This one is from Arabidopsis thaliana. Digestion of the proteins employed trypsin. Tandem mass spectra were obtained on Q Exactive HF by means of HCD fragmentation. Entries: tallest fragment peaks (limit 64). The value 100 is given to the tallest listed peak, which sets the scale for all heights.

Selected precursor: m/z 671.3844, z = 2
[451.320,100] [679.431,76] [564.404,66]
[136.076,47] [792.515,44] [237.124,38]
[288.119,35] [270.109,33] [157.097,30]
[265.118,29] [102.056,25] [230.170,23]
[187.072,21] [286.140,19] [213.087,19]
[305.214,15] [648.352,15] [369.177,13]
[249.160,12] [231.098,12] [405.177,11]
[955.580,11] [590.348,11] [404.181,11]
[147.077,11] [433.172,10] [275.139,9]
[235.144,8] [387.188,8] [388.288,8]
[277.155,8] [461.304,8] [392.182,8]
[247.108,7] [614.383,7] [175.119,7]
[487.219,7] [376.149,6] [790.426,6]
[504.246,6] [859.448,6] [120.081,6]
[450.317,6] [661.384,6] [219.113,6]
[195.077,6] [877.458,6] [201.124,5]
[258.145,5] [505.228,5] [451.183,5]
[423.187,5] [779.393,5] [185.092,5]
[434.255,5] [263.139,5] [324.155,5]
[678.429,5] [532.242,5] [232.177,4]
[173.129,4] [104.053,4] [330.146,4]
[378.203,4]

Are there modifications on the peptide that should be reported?
Modified: yes (a TMTpro tag on K9).

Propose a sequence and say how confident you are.
VGETYLDLK[+304.2071] [very high, 99%]

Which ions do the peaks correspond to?
451.32 y(1); 564.40 y(2); 679.43 y(3); 792.52 y(4); 955.58 y(5); 157.10 b(2); 286.14 b(3); 387.19 b(4); 369.18 b(4)-H2O; 532.24 b(5)-H2O; 258.15 a(3); 187.07 int(GE); 213.09 int(ET-H2O); 231.10 int(ET); 237.12 int(TY-CO); 247.11 int(TY-H2O); 249.16 int(YL-CO); 265.12 int(TY); 270.11 int(GET-H2O); 277.16 int(YL); 288.12 int(GET); 378.20 int(TYL); 392.18 int(YLD); 451.18 int(GETY); 102.06 Imm-E; 136.08 Imm-Y; 305.21 cleaved tag

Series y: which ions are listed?
y1, y2, y3, y4 and y5.